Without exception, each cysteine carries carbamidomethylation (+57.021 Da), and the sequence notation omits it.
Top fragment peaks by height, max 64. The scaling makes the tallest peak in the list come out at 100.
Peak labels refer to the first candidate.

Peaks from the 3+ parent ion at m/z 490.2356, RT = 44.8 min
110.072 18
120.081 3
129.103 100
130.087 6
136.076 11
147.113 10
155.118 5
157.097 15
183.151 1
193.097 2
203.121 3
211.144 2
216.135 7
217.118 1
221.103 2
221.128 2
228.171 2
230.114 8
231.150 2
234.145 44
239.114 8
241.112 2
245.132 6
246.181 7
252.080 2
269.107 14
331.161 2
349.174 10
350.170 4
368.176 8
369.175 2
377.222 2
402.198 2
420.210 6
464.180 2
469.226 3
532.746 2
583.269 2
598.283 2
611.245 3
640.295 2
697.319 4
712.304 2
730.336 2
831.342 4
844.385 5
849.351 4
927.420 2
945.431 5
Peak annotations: y1 = 147.11, y2 = 234.15, y3 = 349.17, y4 = 420.21, y5 = 583.27, y6 = 640.30, y7 = 697.32, y8 = 844.39, y9 = 945.43, b2 = 157.10, y1-NH3 = 130.09, y2-H2O = 216.14, y2-NH3 = 217.12, y3-H2O = 331.16, y4-H2O = 402.20, y9-H2O = 927.42, y10-H2O^2+ = 532.75, a2 = 129.10, a3 = 228.17, int HT-H2O = 221.10, int HT = 239.11, int MH-CO = 241.11, int MH = 269.11, int VMH = 368.18, int VMHT = 469.23, imm H = 110.07, imm F = 120.08, imm Y = 136.08
What it could be:
1) GVVMHTFGGYAN(deam)SK	99%
Formula: C65H97N17O20S; Calculated monoisotopic mass: 1467.6817 Da; Source protein: WD repeat-containing protein 82 (WDR82, Q6UXN9); Protein's organism: Homo sapiens; Precursor neutral mass: 1467.685 Da; Residues whose order the peaks leave open: G1-V2, V3-H5

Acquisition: This one is from Homo sapiens. Peptides were generated by digestion with trypsin. Dissociation method: HCD.